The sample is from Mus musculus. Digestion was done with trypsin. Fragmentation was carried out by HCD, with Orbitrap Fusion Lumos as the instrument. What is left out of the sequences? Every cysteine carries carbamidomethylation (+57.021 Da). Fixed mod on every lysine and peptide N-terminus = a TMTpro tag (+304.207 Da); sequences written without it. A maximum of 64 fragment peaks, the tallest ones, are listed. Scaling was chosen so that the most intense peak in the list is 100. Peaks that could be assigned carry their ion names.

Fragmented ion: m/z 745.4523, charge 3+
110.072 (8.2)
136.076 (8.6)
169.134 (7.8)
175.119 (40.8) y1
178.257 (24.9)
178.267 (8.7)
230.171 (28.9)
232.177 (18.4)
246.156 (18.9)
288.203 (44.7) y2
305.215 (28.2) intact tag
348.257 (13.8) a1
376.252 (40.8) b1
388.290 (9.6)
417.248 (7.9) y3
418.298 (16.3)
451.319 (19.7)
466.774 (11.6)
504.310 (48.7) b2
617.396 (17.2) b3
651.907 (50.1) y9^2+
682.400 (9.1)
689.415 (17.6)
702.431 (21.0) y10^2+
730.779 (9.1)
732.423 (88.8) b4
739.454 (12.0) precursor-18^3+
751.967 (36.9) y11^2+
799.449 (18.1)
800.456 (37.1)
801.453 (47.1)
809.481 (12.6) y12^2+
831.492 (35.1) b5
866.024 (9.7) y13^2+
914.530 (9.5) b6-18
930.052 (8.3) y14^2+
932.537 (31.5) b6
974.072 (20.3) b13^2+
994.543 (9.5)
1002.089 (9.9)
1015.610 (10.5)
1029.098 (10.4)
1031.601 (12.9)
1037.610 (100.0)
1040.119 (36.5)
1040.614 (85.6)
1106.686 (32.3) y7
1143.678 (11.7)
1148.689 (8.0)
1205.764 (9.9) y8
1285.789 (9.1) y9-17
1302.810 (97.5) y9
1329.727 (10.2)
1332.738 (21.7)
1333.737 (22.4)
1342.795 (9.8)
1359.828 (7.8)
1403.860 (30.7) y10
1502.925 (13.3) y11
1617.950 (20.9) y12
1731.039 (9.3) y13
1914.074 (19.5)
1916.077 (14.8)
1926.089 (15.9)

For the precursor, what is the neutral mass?
2233.335 Da = 3 × (m/z − 1.00728).

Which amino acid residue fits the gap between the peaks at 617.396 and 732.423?
The distance between the peaks is 115.027, which fits the residue mass of aspartate (D), 115.027.

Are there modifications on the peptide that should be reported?
Modifications to report: none.

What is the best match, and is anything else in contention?
AQIDVTPVGSKLEIR
P(correct): 0.99

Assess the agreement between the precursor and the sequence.
Error in ppm: +2.7 (calculated m/z 745.4503).